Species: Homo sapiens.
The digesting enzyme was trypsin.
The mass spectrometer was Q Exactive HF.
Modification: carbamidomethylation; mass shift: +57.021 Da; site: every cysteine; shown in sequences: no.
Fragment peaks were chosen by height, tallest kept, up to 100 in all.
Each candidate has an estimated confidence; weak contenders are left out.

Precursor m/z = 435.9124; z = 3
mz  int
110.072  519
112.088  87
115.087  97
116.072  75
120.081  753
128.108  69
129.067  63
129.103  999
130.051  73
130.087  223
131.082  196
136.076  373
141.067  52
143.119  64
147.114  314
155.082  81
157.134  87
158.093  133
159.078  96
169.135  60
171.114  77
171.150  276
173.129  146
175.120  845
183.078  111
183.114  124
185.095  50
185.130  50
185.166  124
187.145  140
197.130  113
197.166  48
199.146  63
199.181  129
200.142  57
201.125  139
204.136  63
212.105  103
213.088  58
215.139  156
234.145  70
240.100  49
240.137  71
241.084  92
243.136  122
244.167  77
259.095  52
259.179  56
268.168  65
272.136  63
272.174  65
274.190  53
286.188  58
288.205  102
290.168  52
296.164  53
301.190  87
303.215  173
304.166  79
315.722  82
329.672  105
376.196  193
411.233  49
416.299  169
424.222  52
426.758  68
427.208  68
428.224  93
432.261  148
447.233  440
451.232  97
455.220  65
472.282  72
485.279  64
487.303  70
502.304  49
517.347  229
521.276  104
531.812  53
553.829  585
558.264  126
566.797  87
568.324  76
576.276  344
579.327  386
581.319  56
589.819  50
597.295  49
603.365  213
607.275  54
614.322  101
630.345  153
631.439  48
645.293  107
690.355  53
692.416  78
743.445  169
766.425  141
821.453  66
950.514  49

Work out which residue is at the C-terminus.
The residue is lysine (K).

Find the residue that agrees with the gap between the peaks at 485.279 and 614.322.
Observed 129.043, residue mass 129.043, matched to glutamate (E).

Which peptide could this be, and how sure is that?
  KQVEELFERK, probability 99%

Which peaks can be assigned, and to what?
immonium R-NH3 at 112.088, immonium F at 120.081, y1-H2O at 129.103, y1-NH3 at 130.087, y1 at 147.114, b2-NH3 at 240.137, b4²⁺ at 243.136, y2-NH3 at 286.188, y4²⁺ at 290.168, y2 at 303.215, y6²⁺ at 411.233, y3 at 432.261, b4 at 485.279, y4 at 579.327, b5-NH3 at 597.295, b5 at 614.322, y5 at 692.416, y6 at 821.453, y7 at 950.514

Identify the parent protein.
General transcription factor II-I (GTF2I, P78347), residues 363 to 372.